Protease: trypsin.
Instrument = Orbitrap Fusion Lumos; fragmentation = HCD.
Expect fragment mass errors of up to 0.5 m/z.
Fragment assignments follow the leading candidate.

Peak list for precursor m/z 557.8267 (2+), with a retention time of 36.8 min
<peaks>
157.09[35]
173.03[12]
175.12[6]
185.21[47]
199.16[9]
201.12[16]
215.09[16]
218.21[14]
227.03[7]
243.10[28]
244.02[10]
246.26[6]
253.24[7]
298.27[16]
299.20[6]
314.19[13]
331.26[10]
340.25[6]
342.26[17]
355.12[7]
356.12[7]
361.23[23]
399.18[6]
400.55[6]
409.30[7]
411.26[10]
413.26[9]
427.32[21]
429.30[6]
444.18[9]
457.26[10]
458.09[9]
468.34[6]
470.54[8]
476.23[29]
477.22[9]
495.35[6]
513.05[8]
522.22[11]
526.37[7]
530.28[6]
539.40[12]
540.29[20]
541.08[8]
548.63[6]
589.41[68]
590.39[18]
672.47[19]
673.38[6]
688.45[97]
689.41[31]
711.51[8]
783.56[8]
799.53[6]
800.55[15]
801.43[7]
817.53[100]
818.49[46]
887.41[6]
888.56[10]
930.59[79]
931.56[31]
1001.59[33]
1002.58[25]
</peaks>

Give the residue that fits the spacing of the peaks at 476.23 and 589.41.
The difference is 113.18, which corresponds to leucine or isoleucine (L/I), residue mass 113.08.

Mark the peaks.
y1 +R at 175.12 | y3 +SV at 361.23 | y4 +D at 476.23 | y5 +L at 589.41 | y6 +V at 688.45 | y7 +E at 817.53 | y8 +L at 930.59 | y9 +A at 1001.59 | b2 +LA at 185.21 | b3 +L at 298.27 | b4 +E at 427.32 | b5 +V at 526.37 | y7-H2O at 799.53 | y7-NH3 at 800.55 | a2 at 157.09 | y4 isotope at 477.22 | y5 isotope at 590.39 | y6 isotope at 689.41 | y7-NH3 isotope at 801.43 | y7 isotope at 818.49 | y8 isotope at 931.56 | y9 isotope at 1002.58

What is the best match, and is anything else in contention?
LALEVLDSVR
Probability correct: 99%

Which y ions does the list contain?
y1, y3, y4, y5, y6, y7, y8 and y9.

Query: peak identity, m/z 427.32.
m/z 427.32 corresponds to b4, i.e. the first 4 residues (LALE), charge 1+.